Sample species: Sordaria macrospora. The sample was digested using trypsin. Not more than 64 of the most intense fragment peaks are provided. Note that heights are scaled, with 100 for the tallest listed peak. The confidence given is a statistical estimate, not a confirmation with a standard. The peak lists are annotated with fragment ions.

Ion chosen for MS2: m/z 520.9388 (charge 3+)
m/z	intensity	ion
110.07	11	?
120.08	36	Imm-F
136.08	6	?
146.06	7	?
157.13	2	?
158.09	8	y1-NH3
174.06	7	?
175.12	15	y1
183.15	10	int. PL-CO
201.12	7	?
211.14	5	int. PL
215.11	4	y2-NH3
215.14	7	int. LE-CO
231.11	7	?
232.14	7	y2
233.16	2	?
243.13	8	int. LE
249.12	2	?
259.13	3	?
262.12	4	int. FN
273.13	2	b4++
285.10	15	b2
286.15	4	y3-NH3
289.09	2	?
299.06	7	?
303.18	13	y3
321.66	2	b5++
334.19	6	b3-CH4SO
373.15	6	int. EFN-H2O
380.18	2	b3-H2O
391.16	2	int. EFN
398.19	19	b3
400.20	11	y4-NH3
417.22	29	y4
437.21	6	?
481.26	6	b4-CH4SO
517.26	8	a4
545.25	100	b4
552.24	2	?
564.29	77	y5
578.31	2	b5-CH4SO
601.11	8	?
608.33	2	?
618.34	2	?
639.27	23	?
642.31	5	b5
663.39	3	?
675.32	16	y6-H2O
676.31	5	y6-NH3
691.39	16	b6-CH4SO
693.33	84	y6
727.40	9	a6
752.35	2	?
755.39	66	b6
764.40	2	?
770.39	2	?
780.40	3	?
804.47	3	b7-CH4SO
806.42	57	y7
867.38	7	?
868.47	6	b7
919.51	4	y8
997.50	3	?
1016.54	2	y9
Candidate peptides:
1. HM[Oxidation]IFPLLEFNAGR	0.99
Modified residues: oxidation on M2; Formula: C72H109N19O18S; Theoretical neutral mass: 1559.7919 Da; Backbone bonds with an ion: 11 of 12; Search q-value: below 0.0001; From protein: Eukaryotic translation initiation factor 3 subunit E (INT6, A0A8S9A3I4); Species: Sordaria macrospora; Order not shown by the fragments: H1-M2